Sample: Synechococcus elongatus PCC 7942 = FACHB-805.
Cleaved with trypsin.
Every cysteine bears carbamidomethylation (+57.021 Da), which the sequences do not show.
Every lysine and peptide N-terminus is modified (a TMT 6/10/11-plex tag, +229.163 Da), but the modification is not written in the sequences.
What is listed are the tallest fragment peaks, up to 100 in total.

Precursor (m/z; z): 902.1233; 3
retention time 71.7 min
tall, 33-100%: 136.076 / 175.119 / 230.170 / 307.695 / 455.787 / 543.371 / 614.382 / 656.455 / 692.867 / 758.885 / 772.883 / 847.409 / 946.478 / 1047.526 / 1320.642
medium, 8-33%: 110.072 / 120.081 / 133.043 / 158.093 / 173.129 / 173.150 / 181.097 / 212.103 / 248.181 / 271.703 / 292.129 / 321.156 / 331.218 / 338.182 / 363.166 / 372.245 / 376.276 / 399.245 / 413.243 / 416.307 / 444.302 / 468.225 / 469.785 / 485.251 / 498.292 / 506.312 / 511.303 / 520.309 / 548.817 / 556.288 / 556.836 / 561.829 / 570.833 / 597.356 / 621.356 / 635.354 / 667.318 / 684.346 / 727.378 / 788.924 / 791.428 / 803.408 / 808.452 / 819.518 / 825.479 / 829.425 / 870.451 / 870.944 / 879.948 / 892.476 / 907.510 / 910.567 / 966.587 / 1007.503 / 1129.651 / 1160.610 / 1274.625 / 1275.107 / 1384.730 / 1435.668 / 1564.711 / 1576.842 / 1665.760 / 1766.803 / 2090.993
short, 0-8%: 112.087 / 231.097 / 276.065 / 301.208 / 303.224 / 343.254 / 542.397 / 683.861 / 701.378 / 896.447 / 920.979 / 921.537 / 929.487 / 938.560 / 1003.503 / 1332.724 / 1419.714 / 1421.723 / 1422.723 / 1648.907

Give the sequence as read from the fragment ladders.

The precursor ion (m/z 902.1233, charge 3+) has a neutral mass of 2703.348 Da.

y series | from C-terminus | start H2O + H+ (19.018):
y1 175.119: +156.101 = R
y2 338.182: +163.063 = Y
y3 485.251: +147.069 = F
y4 556.288: +71.037 = A
y5 684.346: +128.058 = Q
y6 847.409: +163.063 = Y
y7 946.478: +99.069 = V
y8 1047.526: +101.048 = T
y9 1160.610: +113.084 = L/I
y10 1320.642: +160.032 = C(+57.02)
y11 1435.668: +115.026 = D
y12 1564.711: +129.043 = E
y13 1665.760: +101.049 = T
y14 1766.803: +101.043 = T
y? 2090.993: +324.190 = an open gap
Step from the last y ion to MH+: 613.36 = an open gap

Beginning at a proton (1.007), read the b ions from the N-terminus:
b1 343.254: +342.247 = L/I with the terminal +229.16
b3 614.382: +271.128 = a gap that may be D + R (this step gives no order)
b5 825.479: +211.097 = a gap that may be N + P (this step gives no order)
b6 938.560: +113.081 = L/I
b? 1384.730: +446.170 = an open gap

What the steps support is L[271.128 Da][211.097 Da]LTTEDCLTVYQAFYR; they leave the rest open. Leu and Ile weigh the same, so both are written L.

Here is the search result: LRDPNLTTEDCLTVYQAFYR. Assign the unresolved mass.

The gap of 271.128 is RD, calculated 271.128.
The gap of 211.097 is PN, calculated 211.096.
The peptide's calculated mass is 2703.353 Da.

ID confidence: 0.99
Annotation: 175.119 [y1], 338.182 [y2], 485.251 [y3], 556.288 [y4], 684.346 [y5], 847.409 [y6], 946.478 [y7], 1047.526 [y8], 1160.610 [y9], 1320.642 [y10], 1435.668 [y11], 1564.711 [y12], 1665.760 [y13], 1766.803 [y14], 2090.993 [y17], 343.254 [b1], 614.382 [b3], 307.695 [b3²⁺], 825.479 [b5], 413.243 [b5²⁺], 938.560 [b6], 469.785 [b6²⁺], 520.309 [b7²⁺], 570.833 [b8²⁺], 635.354 [b9²⁺], 1384.730 [b10], 692.867 [b10²⁺], 772.883 [b11²⁺], 829.425 [b12²⁺], 879.948 [b13²⁺], 929.487 [b14²⁺], 158.093 [y1-NH3], 321.156 [y2-NH3], 468.225 [y3-NH3], 667.318 [y5-NH3], 597.356 [b3-NH3], 808.452 [b5-NH3], 921.537 [b6-NH3], 511.303 [b7-H2O²⁺], 561.829 [b8-H2O²⁺], 683.861 [b10-H2O²⁺], 870.944 [b13-H2O²⁺], 910.567 [a6], 896.447 [precursor-NH3³⁺], 212.103 [int(PN)], 231.097 [int(TE)], 276.065 [int(DC)], 292.129 [int(YQ)], 363.166 [int(YQA)], 112.087 [imm R-NH3], 120.081 [imm F], 133.043 [imm C(cam)], 136.076 [imm Y], 230.170 [cleaved tag]